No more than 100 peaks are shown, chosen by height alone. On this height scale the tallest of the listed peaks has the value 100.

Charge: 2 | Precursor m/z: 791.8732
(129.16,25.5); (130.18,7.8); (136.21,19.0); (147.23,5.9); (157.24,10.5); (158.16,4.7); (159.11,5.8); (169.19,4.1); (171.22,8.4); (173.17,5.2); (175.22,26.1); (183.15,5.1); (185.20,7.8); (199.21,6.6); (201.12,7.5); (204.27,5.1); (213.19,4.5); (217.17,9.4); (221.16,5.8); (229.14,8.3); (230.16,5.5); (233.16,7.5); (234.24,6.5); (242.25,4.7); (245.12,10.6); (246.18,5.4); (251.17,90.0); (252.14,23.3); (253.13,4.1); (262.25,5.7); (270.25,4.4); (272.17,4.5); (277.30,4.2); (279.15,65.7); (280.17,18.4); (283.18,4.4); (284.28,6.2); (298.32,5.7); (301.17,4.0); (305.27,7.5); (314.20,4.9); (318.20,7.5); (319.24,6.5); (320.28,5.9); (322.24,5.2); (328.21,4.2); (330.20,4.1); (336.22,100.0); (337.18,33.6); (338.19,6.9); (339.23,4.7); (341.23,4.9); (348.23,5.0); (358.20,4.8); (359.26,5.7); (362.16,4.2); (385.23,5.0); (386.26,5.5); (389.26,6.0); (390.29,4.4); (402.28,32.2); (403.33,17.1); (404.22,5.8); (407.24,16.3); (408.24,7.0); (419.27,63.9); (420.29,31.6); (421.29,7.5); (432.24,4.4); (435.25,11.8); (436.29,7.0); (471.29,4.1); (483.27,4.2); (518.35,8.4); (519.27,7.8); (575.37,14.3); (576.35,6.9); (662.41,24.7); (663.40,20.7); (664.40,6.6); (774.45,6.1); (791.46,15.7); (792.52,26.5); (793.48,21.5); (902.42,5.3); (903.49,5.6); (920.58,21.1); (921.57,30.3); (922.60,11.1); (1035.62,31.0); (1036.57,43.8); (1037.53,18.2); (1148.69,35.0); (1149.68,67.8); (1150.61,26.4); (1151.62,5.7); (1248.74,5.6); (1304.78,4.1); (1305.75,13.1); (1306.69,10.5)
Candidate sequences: {"DYGVLDEESGVPFR": "99%"}
Chemical formula: C70H103N17O25 | Precursor mass error: +0.5 ppm | Intensity explained: 48% | Bonds covered: 10 of 13 | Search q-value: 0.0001 | Protein: thioredoxin-dependent peroxiredoxin (LOC409954, A0A7M7G8Z8) | Observed mass: 1581.732 Da | Stretches of unproven order: D1-Y2, G10-V11
Fragment matches: [(136.21, "Y immonium"), (157.24, "y1-H2O"), (175.22, "y1"), (251.17, "a2"), (279.15, "b2"), (305.27, "y2-NH3"), (318.20, "b3-H2O"), (322.24, "y2"), (336.22, "b3"), (402.28, "y3-NH3"), (407.24, "a4"), (419.27, "y3"), (435.25, "b4"), (518.35, "y4 or y9²⁺"), (575.37, "y5"), (576.35, "y5 13C"), (662.41, "y6"), (663.40, "b6"), (664.40, "b6 13C"), (920.58, "y8"), (921.57, "b8"), (922.60, "b8 13C"), (1035.62, "y9"), (1148.69, "y10"), (1304.78, "y12")]

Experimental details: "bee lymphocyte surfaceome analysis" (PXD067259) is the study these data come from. Source species: Apis mellifera. Recorded for this sample: material: hemocytes; extract: cell-surface tryptic shaving peptides. Digestion: trypsin. Fragmentation was carried out by HCD, with Orbitrap Exploris 240 as the instrument. Fragment m/z values are accurate only to about 0.5.